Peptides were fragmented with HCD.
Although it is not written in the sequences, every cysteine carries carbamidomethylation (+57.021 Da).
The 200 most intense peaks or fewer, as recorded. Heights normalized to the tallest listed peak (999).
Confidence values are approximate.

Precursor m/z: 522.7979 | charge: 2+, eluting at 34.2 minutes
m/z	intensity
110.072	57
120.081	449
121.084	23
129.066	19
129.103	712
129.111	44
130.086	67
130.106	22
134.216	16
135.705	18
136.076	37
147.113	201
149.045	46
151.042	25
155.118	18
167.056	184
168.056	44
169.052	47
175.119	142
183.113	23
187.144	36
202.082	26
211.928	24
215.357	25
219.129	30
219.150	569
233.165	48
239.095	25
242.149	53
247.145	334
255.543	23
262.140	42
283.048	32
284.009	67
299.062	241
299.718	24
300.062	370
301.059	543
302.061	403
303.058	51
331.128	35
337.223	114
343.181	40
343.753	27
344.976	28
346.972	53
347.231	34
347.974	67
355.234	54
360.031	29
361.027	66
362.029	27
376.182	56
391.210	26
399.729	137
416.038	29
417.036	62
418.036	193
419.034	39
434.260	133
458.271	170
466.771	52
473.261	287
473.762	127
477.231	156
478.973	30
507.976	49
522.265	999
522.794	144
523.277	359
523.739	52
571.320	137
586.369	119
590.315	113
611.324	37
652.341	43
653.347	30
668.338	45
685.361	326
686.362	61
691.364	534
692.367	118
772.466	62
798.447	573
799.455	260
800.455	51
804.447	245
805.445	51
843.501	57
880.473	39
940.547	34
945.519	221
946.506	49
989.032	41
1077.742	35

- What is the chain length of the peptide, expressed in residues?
  Number of residues: 9.

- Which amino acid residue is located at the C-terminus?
  Lysine, i.e. K.

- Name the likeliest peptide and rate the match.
  VFLNHSSLK
Est. probability: 0.99

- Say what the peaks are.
  110.072 imm H; 120.081 imm F; 121.084 imm F 13C; 129.103 y1-H2O; 130.086 y1-NH3; 130.106 y1-H2O 13C; 147.113 y1; 219.150 a2; 247.145 b2; 343.181 y6++; 347.231 y3; 391.210 y7-NH3++; 399.729 y7++; 434.260 y4; 473.261 y8++; 473.762 y8++ 13C; 522.794 precursor++; 571.320 y5; 611.324 b5; 668.338 y6-NH3; 685.361 y6; 686.362 y6 13C; 798.447 y7; 799.455 y7 13C; 800.455 y7 13C2; 880.473 b8-H2O; 945.519 y8

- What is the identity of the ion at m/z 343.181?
  That's y6++ at m/z 343.181, in other words the last 6 residues (NHSSLK), charge 2+.

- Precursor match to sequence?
  m/z calculated: 522.7955. Resulting error: +4.7 ppm.

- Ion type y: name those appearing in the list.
  y1, y3, y4, y5, y6, y7 and y8.

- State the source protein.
  Long-chain fatty acid transport protein 6 (SLC27A6, Q9Y2P4), residues 95 to 103.